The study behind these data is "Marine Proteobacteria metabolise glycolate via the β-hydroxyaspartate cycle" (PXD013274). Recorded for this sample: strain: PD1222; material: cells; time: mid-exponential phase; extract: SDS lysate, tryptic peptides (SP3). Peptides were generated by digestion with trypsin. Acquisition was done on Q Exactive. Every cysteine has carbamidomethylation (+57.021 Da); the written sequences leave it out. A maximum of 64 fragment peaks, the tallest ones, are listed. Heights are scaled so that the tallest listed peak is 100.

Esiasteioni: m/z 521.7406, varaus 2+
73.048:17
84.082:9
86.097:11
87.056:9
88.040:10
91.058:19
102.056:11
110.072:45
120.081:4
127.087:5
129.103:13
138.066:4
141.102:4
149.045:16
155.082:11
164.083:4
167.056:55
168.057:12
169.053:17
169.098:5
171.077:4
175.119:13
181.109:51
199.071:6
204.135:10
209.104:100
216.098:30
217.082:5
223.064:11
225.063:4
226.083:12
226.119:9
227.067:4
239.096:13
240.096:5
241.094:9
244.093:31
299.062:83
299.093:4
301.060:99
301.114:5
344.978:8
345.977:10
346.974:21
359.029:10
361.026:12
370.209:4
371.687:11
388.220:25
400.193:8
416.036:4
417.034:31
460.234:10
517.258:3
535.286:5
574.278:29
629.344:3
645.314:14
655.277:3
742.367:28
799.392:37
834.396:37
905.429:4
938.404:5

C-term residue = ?
Arginine, symbol R.

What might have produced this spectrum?
NEGPAGGPGMR, probability 99%

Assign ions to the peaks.
799.392 y9; 244.093 b2; 216.098 a2; 574.278 y6; 742.367 y8; 645.314 y7; 175.119 y1; 226.083 b2-H2O; 371.687 y8²⁺; 102.056 imm E; 460.234 y4; 226.119 int. GPA; 87.056 a1; 301.114 b3; 227.067 b2-NH3; 517.258 y5

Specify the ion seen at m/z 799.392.
The ion at m/z 799.392 is y9, corresponding to the last 9 residues (GPAGGPGMR), charge 1+.

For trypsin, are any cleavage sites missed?
Zero missed sites.